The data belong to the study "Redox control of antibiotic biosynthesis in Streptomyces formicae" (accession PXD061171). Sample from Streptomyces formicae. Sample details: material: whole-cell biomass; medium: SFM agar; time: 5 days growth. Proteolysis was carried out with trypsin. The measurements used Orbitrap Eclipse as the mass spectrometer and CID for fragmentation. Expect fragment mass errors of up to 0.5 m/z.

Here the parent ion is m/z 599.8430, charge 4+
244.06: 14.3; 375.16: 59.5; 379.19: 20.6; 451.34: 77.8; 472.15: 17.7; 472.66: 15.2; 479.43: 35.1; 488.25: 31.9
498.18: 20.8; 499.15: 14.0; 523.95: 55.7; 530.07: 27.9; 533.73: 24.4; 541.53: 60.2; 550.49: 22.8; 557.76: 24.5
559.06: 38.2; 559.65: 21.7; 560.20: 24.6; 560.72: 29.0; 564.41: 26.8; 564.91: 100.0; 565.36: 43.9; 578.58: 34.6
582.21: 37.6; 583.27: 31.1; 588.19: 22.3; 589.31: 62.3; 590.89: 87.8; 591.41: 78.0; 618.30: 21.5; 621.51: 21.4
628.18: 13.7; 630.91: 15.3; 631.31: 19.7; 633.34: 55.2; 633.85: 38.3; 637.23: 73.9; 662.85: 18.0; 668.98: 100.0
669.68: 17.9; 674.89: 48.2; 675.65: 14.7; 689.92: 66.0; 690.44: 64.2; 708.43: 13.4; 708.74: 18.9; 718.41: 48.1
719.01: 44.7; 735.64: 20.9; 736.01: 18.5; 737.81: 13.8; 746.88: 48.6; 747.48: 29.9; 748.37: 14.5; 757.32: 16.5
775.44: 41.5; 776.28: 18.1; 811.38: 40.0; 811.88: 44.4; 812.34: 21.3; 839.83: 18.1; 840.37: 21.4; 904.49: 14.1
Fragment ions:
y3 +TVR 375.16
y4 +L 488.25
y5 +T 589.31
y6 +E 718.41
y7 +G 775.44
b3 +[TMTpro]-GLL 588.19
b9²⁺ 633.34
b10²⁺ +L 689.92
b12²⁺ +GG 746.88
b13²⁺ +E 811.88
b14²⁺ +G 840.37
y7-H2O 757.32
y8 or b15²⁺ 904.49
y7+i 776.28
Peptide: [TMTpro]-GLLAHQEVLLGGEGETLTVR
ID confidence: fairly confident, 90%
Not ruled out: none close
Formula: C99[13C]7H179N27[15N]2O33
Monoisotopic mass: 2395.3396 Da
Protein match: 4-hydroxy-tetrahydrodipicolinate reductase (dapB, A0A291QHG9)
Location: 194-213